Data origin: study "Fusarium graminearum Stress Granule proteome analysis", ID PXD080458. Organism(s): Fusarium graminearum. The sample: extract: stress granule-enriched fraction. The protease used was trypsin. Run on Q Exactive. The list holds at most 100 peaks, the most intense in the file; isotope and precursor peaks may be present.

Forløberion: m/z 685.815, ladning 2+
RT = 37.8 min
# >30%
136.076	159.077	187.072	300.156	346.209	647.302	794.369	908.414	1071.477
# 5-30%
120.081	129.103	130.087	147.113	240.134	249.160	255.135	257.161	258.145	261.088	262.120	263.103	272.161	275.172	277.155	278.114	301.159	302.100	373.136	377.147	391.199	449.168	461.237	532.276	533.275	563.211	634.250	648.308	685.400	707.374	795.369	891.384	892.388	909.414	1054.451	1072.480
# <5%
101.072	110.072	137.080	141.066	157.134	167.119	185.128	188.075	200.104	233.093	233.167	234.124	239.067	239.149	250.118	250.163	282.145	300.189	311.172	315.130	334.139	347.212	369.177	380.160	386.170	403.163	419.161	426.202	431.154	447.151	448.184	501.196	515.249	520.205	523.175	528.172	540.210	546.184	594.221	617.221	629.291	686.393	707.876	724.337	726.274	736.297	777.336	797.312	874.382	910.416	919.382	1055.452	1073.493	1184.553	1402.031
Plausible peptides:
- DALYNFDADAQK | very high, 99%
Elemental formula: C60H87N15O22 | Monoisotopic mass: 1369.6150 Da | Explained intensity: 86% | Bonds covered: 10 of 11 | Protein: COP9 signalosome complex subunit 5 (RRI1, Q4IJM4)
Labelled peaks: 147.113 is y1+ | 275.172 is y2+ | 346.209 is y3+ | 461.237 is y4+ | 532.276 is y5+ | 647.302 is y6+ | 794.369 is y7+ | 908.414 is y8+ | 1071.477 is y9+ | 1184.553 is y10+ | 187.072 is b2+ | 300.156 is b3+ | 724.337 is b6+ | 129.103 is y1-H2O+ | 130.087 is y1-NH3+ | 257.161 is y2-H2O+ | 258.145 is y2-NH3+ | 515.249 is y5-NH3+ | 629.291 is y6-H2O+ | 777.336 is y7-NH3+ | 891.384 is y8-NH3+ | 1054.451 is y9-NH3+ | 282.145 is b3-H2O+ | 159.077 is a2+ | 272.161 is a3+ | 157.134 is AL-CO internal | 185.128 is AL internal | 200.104 is AQ internal | 234.124 is NF-CO internal | 249.160 is LY-CO internal | 250.118 is YN-CO internal | 262.120 is NF internal | 263.103 is FD internal | 277.155 is LY internal | 278.114 is YN internal | 302.100 is DAD internal | 315.130 is DAQ internal | 334.139 is FDA internal | 373.136 is DADA internal | 377.147 is NFD internal | 386.170 is ADAQ internal | 391.199 is LYN internal | 448.184 is NFDA internal | 449.168 is FDAD internal | 540.210 is YNFD internal | 101.072 is imm. Q | 120.081 is imm. F | 136.076 is imm. Y | 137.080 is imm. Y 13C | 188.075 is b2+ 13C | 250.163 is LY-CO internal 13C | 301.159 is b3+ 13C | 347.212 is y3+ 13C | 533.275 is y5+ 13C | 648.308 is y6+ 13C | 795.369 is y7+ 13C | 892.388 is y8-NH3+ 13C | 909.414 is y8+ 13C | 910.416 is y8+ 13C2 | 1055.452 is y9-NH3+ 13C | 1072.480 is y9+ 13C | 1073.493 is y9+ 13C2